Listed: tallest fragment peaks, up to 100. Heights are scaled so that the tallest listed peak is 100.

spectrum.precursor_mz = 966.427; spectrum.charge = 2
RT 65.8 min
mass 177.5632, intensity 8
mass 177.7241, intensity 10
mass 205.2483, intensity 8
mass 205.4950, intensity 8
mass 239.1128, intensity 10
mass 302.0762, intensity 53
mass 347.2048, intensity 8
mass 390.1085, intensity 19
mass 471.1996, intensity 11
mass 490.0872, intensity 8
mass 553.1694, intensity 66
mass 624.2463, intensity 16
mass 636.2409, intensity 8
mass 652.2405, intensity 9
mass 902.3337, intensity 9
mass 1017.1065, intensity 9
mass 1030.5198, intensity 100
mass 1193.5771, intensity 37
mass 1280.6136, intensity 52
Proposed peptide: THC[Trioxidation]YVSYPSVEEAAATR
Certainty: 40%
Other possibilities: none found
Measured neutral mass: 1930.839 Da
Annotation:
ion	m/z
y10	1030.5198
b4	553.1694
y12	1280.6136
y11	1193.5771
b3	390.1085
a5	624.2463
b2	239.1128
b5	652.2405
b7	902.3337
y3	347.2048

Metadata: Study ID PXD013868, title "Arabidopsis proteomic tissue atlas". Source species: Arabidopsis thaliana. Sample details: strain: Columbia-0; genotype: wild type. Proteins were proteolysed with trypsin. Spectra from Q Exactive HF, fragmentation method HCD.